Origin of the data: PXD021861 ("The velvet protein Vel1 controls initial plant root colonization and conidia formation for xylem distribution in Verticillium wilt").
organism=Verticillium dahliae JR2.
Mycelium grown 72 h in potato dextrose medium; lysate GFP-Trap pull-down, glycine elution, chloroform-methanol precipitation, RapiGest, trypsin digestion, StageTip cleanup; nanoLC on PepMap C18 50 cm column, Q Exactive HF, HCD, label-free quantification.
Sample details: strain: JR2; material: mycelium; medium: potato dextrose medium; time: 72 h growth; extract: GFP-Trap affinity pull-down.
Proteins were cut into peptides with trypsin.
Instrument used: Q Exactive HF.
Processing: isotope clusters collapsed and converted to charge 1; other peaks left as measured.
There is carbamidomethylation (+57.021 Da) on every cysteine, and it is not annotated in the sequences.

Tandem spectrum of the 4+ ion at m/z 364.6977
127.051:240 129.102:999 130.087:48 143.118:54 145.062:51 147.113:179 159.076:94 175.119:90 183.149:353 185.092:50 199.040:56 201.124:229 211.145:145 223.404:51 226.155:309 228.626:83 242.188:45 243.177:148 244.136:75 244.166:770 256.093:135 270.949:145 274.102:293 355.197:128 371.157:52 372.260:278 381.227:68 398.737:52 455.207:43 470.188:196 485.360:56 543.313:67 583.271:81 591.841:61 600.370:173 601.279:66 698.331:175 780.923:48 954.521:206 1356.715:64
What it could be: {"TGDPIEDKDIKPK": "99%"}
Modified residues: none
Calculated monoisotopic mass: 1454.7617 Da
Mass error: +0.0 ppm
Bonds covered: 8 of 12
Observed mass: 1454.762 Da
Order taken from the database: T1-G2, I5-K8
Annotated peaks:
  129.102 y1-18
  244.166 y2
  226.155 y2-18
  274.102 b3
  372.260 y3
  954.521 y8-18
  147.113 y1
  698.331 internal PIEDKD
  600.370 y5
  243.177 y4^2
  256.093 b3-18
  159.076 b2
  543.313 y9^2
  591.841 y10^2
  371.157 b4
  130.087 y1-17